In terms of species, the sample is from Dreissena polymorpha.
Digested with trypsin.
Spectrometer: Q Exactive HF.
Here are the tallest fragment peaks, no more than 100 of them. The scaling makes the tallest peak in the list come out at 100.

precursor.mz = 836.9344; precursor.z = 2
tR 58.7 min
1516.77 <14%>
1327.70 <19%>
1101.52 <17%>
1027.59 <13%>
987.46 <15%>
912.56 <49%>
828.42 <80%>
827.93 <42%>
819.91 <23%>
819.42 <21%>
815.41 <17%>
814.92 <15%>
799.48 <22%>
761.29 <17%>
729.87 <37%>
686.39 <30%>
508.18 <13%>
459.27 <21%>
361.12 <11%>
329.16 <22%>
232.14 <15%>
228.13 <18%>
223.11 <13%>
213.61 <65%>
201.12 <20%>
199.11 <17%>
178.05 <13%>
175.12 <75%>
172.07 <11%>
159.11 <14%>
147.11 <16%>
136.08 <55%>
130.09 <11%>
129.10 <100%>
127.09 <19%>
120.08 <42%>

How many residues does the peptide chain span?
Length: 15 residues.

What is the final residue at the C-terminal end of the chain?
R (arginine).

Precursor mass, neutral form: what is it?
Neutral mass: 1671.854 Da; formula: (m/z − 1.00728) × 2.

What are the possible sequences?
GNGTC(+57.02)RDIINILNGR (0.99)

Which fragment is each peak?
b2 172.07
y1 175.12
IN internal 228.13
y2 232.14
y3-17 329.16
y4 459.27
y6 686.39
b7 761.29
y7 799.48
precursor-18^2 827.93
precursor-17^2 828.42
y8 912.56
b9 987.46
y9 1027.59
b10 1101.52
b12 1327.70

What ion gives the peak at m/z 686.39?
The peak at m/z 686.39 comes from y6, that is, the last 6 residues (NILNGR), charge 1+.